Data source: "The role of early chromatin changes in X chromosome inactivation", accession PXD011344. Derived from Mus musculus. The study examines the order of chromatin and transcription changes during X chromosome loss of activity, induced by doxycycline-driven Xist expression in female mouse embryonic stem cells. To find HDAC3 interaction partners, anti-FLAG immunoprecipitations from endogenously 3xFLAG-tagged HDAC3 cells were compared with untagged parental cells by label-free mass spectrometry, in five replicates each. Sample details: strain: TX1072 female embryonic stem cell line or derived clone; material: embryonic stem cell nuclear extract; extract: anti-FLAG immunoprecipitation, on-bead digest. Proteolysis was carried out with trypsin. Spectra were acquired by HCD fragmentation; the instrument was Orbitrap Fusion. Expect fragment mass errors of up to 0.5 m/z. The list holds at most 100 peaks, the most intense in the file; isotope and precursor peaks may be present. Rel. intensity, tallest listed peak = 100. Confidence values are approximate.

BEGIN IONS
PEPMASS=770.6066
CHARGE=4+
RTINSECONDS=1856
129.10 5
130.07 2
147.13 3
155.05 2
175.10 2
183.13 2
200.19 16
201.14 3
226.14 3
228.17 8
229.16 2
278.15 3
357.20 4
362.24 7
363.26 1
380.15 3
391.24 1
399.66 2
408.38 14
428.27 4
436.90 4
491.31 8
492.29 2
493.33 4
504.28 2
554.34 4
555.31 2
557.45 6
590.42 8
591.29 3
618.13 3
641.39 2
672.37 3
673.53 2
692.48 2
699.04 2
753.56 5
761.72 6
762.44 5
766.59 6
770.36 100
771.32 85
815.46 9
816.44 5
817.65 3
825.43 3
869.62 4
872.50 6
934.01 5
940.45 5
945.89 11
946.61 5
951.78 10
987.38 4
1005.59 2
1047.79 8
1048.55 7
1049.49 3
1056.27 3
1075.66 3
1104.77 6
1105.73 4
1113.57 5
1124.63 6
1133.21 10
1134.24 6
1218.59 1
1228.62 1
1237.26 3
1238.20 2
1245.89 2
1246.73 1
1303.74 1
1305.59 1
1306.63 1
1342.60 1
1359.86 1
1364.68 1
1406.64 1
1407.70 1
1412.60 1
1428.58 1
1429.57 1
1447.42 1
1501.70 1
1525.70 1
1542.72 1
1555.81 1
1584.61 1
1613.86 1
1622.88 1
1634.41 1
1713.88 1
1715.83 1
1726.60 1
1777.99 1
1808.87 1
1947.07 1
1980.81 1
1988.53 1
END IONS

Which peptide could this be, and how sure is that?
NLEFYHEDVRKSDVECENGPQVESQK (0.99)

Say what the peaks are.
[(147.13, "y1"), (362.24, "y3"), (491.31, "y4"), (590.42, "y5"), (815.46, "y7"), (408.38, "y7(2+)"), (872.50, "y8"), (436.90, "y8(2+)"), (1218.59, "y11"), (951.78, "y24(3+)"), (228.17, "b2"), (357.20, "b3"), (504.28, "b4"), (1303.74, "b10"), (1047.79, "b17(2+)"), (699.04, "b17(3+)"), (1104.77, "b18(2+)"), (1133.21, "b19(2+)"), (1245.89, "b21(2+)"), (200.19, "a2"), (945.89, "y24-NH3(3+) or y24-H2O(3+)"), (363.26, "y3 M+1"), (492.29, "y4 M+1"), (591.29, "y5 M+1"), (816.44, "y7 M+1")]

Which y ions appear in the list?
y1, y3, y4, y5, y7, y8, y11 and y24.